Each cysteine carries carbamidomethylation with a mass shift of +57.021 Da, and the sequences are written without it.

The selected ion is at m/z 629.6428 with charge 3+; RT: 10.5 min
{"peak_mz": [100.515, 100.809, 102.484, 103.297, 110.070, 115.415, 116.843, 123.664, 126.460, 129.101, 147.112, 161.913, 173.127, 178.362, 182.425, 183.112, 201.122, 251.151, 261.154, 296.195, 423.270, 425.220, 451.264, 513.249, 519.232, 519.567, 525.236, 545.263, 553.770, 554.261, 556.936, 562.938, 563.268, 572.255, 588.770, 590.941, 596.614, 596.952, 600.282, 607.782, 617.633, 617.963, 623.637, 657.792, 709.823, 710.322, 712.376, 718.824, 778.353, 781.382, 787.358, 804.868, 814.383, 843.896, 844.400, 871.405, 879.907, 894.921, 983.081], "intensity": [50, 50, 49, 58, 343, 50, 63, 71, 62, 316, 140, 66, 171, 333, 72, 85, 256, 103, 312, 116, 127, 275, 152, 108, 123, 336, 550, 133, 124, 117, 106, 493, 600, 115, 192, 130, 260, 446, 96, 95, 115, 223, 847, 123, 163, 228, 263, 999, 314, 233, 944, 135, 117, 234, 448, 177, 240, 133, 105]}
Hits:
1. VTIHSQDQEHGHKENK, 0.99
Mods: none; Formula: C78H123N27O28; Calculated mass: 1885.9031 Da; Precursor error: +1.8 ppm; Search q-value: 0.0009; Organism: Homo sapiens; Precursor neutral mass: 1885.907 Da; Order taken from the database: S5-D7, Q8-E9, G11-E14
Identified fragments: 718.824 = y12^2 | 787.358 = y13^2 | 623.637 = parent-H2O^3 | 563.268 = y14^3 M+1 | 525.236 = y13^3 | 562.938 = y14^3 | 844.400 = y14^2 M+1 | 596.952 = y15^3 M+1 | 110.070 = imm H | 129.101 = y1-H2O | 778.353 = y13-H2O^2 | 261.154 = y2 | 425.220 = y7^2 | 712.376 = y6 | 596.614 = y15^3 | 201.122 = b2 | 843.896 = y14^2 | 781.382 = b7 | 710.322 = y12-NH3^2 | 173.127 = a2 | 709.823 = y12-H2O^2 | 451.264 = b4 | 147.112 = y1 | 804.868 = b14-H2O^2 | 545.263 = y9-NH3^2 | 423.270 = a4 | 553.770 = y9^2 | 296.195 = b3-H2O | 251.151 = int. IH | 607.782 = b11-H2O^2 | 183.112 = b2-H2O

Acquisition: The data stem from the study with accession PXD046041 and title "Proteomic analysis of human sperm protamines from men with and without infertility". Sample from Homo sapiens. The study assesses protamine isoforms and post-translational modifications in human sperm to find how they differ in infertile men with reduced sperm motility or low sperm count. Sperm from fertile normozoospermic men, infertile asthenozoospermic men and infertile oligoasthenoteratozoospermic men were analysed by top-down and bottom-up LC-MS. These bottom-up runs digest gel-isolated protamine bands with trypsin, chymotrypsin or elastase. Conditions of this sample: material: sperm; extract: acid-extracted protamines, gel bands of protamine 1 and 2. The protease used was trypsin. Instrument for these spectra: Orbitrap Fusion Lumos.